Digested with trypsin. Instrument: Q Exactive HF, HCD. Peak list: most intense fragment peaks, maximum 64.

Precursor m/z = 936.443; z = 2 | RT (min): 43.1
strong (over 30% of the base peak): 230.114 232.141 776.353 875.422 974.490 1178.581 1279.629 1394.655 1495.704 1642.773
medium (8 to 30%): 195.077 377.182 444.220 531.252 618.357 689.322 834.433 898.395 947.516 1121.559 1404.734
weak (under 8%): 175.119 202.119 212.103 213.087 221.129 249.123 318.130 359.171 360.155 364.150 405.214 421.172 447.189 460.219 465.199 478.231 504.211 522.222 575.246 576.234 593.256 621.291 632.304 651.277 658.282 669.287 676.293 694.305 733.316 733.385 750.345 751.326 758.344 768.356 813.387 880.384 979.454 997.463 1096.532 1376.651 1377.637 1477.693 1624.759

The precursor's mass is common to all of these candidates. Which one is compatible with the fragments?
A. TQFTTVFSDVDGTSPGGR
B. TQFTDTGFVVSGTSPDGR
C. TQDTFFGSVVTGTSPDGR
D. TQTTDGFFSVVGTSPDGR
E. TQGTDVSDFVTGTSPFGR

Choice B (TQFTDTGFVVSGTSPDGR). Matches among the b and y ions: 8 for A, 24 for B, 10 for C, 12 for D and 5 for E.

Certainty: almost certain, 99%
Peak assignments: b2 = 230.114, y8 = 776.353, y9 = 875.422, y12 = 1178.581, y10 = 974.490, y16 = 1642.773, y2 = 232.141, y15 = 1495.704, y13 = 1279.629, y14 = 1394.655, y7 = 689.322, y11 = 1121.559, y4 = 444.220, b3 = 377.182, y5 = 531.252, b8 = 898.395, b8-H2O = 880.384, y6 = 632.304, b5 = 593.256, FT internal = 249.123, b2-H2O = 212.103, b9-H2O = 979.454, b4 = 478.231, b9 = 997.463, a2 = 202.119, b4-H2O = 460.219, b5-H2O = 575.246, b7-H2O = 733.316, y16-H2O = 1624.759, b6 = 694.305, b7 = 751.326, b6-H2O = 676.293, y1 = 175.119, b3-H2O = 359.171, FTDT internal = 465.199, b2-NH3 = 213.087, y15-H2O = 1477.693, FTD internal = 364.150, y8-H2O = 758.344, DTGF internal = 421.172, TGFV internal = 405.214, y14-H2O = 1376.651, b3-NH3 = 360.155, b5-NH3 = 576.234, TDT internal = 318.130, FT-CO internal = 221.129, y14-NH3 = 1377.637, b10 = 1096.532